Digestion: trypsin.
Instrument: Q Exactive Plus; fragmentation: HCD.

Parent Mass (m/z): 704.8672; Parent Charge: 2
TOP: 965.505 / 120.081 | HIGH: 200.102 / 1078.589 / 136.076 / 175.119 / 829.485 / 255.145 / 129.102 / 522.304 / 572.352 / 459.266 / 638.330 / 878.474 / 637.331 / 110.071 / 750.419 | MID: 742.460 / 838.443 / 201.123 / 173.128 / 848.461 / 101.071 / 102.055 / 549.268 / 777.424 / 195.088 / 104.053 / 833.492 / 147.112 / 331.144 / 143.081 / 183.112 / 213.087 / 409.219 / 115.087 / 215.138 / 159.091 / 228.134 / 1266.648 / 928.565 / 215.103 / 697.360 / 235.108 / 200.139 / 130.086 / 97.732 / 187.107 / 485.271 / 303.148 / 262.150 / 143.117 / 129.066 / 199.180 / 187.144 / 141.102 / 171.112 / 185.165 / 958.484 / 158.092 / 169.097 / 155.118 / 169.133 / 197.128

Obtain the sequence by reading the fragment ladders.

Since the precursor at m/z 704.8672 has charge 2+, its neutral mass is 1407.720 Da.

y series, C-terminal residue first, counted from water plus a proton (19.018):
y1 175.119: +156.101 = R
y2 262.150: +87.031 = S
y3 409.219: +147.069 = F
y4 522.304: +113.085 = L/I
y5 637.331: +115.027 = D
y6 750.419: +113.088 = L/I
y7 878.474: +128.055 = Q
y8 965.505: +87.031 = S
y9 1078.589: +113.084 = L/I
y11 1266.648: +188.059 = maybe G + M; order not shown
Delta mass, final y ion to intact peptide (MH+): 142.08 = possibly A + A

From a start of one proton (1.007), the b ions read from the N-terminal end:
b2 143.081: +142.074 = possibly A + A
b3 200.102: +57.021 = G
b4 331.144: +131.042 = M

From these steps alone: <142.074>GMLSQLDLFSR. L is written for L/I.

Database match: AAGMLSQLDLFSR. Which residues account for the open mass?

AA accounts for the 142.074 gap (calc. 142.074).
Total: 1407.718 Da calculated, 1407.720 Da from the precursor.

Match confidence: secure, 99%
Explained peaks:
965.505,y8
120.081,imm(F)
200.102,b3
1078.589,y9
175.119,y1
522.304,y4
878.474,y7
637.331,y5
750.419,y6
201.123,LS internal
173.128,LS-28 internal
101.071,imm(Q)
104.053,imm(M)
331.144,b4
143.081,b2
183.112,LS-18 internal
409.219,y3
115.087,a2
1266.648,y11
235.108,FS internal
303.148,a4
262.150,y2
129.066,AG internal
158.092,y1-17